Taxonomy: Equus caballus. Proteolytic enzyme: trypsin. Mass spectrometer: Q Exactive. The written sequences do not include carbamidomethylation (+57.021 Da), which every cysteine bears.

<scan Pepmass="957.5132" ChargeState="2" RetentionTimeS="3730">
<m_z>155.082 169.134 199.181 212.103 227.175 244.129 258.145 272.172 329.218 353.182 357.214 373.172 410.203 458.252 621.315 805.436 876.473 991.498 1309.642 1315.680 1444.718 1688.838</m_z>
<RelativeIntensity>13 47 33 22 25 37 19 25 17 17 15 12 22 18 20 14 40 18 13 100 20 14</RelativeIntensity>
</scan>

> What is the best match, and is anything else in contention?
ILSGVEPNLDAALYWPR
Match confidence: 0.99
Alternative assignments: none

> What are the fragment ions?
y11+ 1315.68
y7+ 876.47
int SGV 244.13
a2+ 199.18
y2+ 272.17
b2+ 227.18
int PN 212.10
y4+ 621.32
y12+ 1444.72
int LSG 258.15
y8+ 991.50
y3+ 458.25
int LSGV 357.21
y6+ 805.44
int SGVE 373.17

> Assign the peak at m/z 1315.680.
Identity of m/z 1315.680: y11+ - the last 11 residues (PNLDAALYWPR), charge 1+.

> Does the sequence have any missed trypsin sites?
No missed cleavages.

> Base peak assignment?
mz=1315.680; ion=y11+; description=the last 11 residues (PNLDAALYWPR), charge 1+

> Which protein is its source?
Matrix metalloproteinase-19 (MMP19, A0A9L0TG68), residues 436 to 452.